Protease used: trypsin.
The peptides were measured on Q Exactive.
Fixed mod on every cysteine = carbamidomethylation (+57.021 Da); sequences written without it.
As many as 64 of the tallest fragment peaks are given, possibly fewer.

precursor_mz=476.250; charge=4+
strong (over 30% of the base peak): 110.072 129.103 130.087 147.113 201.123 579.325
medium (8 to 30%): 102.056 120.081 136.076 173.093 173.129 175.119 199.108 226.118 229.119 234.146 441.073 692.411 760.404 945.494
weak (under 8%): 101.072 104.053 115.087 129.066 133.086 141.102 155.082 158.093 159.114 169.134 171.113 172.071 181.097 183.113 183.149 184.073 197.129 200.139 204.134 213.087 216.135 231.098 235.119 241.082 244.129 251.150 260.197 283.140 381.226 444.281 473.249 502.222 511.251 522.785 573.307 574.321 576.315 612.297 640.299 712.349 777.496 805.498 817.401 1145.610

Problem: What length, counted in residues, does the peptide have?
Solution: 17 amino acid residues.

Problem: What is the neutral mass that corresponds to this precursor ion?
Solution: 1900.971 Da, from (m/z − 1.00728) × 4.

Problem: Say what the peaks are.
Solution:
147.113: y1+
234.146: y2+
444.281: y4+
760.404: y6+
945.494: y8+
473.249: y8++
522.785: y9++
1145.610: y10+
573.307: y10++
229.119: b2+
129.103: y1-H2O+
130.087: y1-NH3+
216.135: y2-H2O+
640.299: b6-H2O+
201.123: a2+
502.222: GQCR internal
101.072: imm. Q
102.056: imm. E

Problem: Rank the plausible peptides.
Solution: VEEGDKVTVGQCRPLSK
Assignment confidence: confident
Next best: none

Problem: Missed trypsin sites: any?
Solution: Yes, 1: after K6.

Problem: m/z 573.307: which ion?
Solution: The identity of the m/z 573.307 peak is y10++: the last 10 residues (TVGQCRPLSK), charge 2+.